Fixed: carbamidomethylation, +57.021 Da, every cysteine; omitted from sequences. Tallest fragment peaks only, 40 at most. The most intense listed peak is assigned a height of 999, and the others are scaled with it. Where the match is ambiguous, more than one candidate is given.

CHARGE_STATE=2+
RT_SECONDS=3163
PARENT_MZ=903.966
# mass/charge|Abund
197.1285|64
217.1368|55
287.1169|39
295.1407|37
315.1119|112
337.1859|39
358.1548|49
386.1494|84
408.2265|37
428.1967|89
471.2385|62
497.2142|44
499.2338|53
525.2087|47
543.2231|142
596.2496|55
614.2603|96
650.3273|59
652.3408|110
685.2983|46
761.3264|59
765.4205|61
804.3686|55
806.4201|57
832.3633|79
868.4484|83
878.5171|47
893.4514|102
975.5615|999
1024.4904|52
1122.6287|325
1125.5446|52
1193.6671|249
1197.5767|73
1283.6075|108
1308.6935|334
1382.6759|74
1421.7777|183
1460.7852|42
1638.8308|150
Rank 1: APGCLDAFPLLSAYVGR 0.99
PTMs: only the fixed ones
Formula: C82H127N21O23S
Monoisotopic mass: 1805.9134 Da
Intensity explained: 78%
Backbone bonds with an ion: 10 of 16
Protein: Glutathione S-transferase P (GSTP1, P09211)
Residues: 167-183
Taxon: Homo sapiens
Precursor neutral mass: 1805.917 Da
Fragment ions: {"315.1119": "int(PGC)", "358.1548": "a4", "386.1494": "b4", "428.1967": "int(PGCL)", "471.2385": "a5", "499.2338": "b5", "543.2231": "int(PGCLD)", "596.2496": "b6-H2O", "614.2603": "b6", "652.3408": "y6", "685.2983": "b7", "765.4205": "y7", "804.3686": "a8", "832.3633": "b8", "868.4484": "y16^2", "878.5171": "y8", "975.5615": "y9", "1024.4904": "b10-H2O", "1122.6287": "y10", "1193.6671": "y11", "1308.6935": "y12", "1421.7777": "y13", "1638.8308": "y15"}

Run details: The biological source of the sample is Homo sapiens. Experimental condition: run type: fraction series; material: cell lysate tryptic digest; method: 2D SCX-RP UHPLC-MS/MS, short gradients; fraction: SCX 50 mM salt step. Method used for fragmentation: HCD.